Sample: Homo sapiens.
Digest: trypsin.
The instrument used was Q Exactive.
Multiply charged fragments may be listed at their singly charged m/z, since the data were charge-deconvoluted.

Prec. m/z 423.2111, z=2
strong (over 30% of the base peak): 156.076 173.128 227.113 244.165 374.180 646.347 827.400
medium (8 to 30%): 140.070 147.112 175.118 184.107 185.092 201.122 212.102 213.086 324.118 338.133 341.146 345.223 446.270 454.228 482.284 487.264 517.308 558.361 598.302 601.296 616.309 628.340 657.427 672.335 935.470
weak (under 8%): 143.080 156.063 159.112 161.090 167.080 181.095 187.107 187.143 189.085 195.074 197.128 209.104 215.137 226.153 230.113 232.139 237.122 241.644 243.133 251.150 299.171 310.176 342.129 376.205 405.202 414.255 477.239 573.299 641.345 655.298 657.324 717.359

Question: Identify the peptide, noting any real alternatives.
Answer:
* QTELFAH - 99%

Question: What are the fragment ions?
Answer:
mz,ion
156.076,y1
209.104,y2-H2O
212.102,b2-H2O
213.086,b2-NH3
227.113,y2
230.113,b2
341.146,b3-H2O
342.129,b3-NH3
374.180,y3
454.228,b4-H2O
487.264,y4
601.296,b5-H2O
616.309,y5
672.335,b6-H2O
717.359,y6

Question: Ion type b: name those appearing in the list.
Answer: b2.